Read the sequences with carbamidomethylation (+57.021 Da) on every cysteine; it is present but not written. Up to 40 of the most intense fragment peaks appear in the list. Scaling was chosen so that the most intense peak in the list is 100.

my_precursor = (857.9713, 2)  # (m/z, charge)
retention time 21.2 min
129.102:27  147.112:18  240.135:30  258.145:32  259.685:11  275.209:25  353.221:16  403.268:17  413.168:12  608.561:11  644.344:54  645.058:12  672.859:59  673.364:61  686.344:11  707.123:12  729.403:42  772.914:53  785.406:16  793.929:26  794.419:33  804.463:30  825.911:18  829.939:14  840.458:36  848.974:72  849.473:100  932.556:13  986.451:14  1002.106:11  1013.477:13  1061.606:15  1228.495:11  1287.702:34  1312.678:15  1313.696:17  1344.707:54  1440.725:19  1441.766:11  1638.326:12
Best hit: GLSLGPEEKGTSGVQKK
Chance of being right: 0.99
Not ruled out: none
PTMs: none
Molecular formula: C73H127N21O26
Calculated mass: 1713.9261 Da
Matched intensity: 73%
Bond coverage: 10 of 16
Order not shown by the fragments: G1-L2, P6-E7, G10-V14
Fragment annotation:
y1-H2O 129.102
y1 147.112
b3-H2O 240.135
b3 258.145
y2 275.209
b4-H2O 353.221
y3 403.268
GPEE internal 413.168
y12++ 644.344
y13++ 672.859
y13++ isotope 673.364
y14++ 729.403
y15++ 772.914
y8 804.463
parent-H2O++ 848.974
parent-NH3++ 849.473
y9 932.556
y10 1061.606
y12 1287.702
b14 1312.678
y13 1344.707
b15 1440.725

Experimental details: The sample: run type: standard. Ions fragmented via HCD. Sample: chemically synthesised peptides.